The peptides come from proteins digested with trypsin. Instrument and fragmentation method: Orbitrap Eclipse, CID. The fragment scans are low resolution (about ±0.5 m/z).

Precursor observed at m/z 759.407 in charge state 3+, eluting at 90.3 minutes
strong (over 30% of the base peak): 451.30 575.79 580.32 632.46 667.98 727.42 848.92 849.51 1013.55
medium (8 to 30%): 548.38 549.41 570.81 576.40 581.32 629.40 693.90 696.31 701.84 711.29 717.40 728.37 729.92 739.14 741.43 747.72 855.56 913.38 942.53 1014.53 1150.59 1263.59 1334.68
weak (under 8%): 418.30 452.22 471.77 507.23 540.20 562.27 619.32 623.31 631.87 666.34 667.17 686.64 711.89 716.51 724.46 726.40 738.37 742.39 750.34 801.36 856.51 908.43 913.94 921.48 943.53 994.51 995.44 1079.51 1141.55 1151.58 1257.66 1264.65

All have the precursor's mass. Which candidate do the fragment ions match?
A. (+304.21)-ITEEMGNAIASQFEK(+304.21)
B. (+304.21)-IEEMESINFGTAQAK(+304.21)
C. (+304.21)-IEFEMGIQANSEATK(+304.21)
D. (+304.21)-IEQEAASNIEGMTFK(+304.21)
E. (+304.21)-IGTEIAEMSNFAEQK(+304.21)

It is A, (+304.21)-ITEEMGNAIASQFEK(+304.21). Matched b and y fragment ions: 15 for A, 4 for B, 5 for C, 5 for D and 6 for E.

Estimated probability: 0.99
Marked peaks:
  451.30 y(1)
  580.32 y(2)
  727.42 y(3)
  855.56 y(4)
  942.53 y(5)
  471.77 y(5)^2+
  1013.55 y(6)
  507.23 y(6)^2+
  750.34 y(11)^2+
  418.30 b(1)
  908.43 b(5)
  1079.51 b(7)
  540.20 b(7)^2+
  1150.59 b(8)
  575.79 b(8)^2+
  1263.59 b(9)
  632.46 b(9)^2+
  1334.68 b(10)
  667.98 b(10)^2+
  711.29 b(11)^2+
  848.92 b(13)^2+
  913.38 b(14)^2+
  562.27 y(2)-H2O
  995.44 y(6)-H2O
  741.43 y(11)-H2O^2+
  623.31 b(9)-H2O^2+
  452.22 y(1) M+1
  581.32 y(2) M+1
  728.37 y(3) M+1
  856.51 y(4) M+1
  943.53 y(5) M+1
  1014.53 y(6) M+1
  1151.58 b(8) M+1
  1264.65 b(9) M+1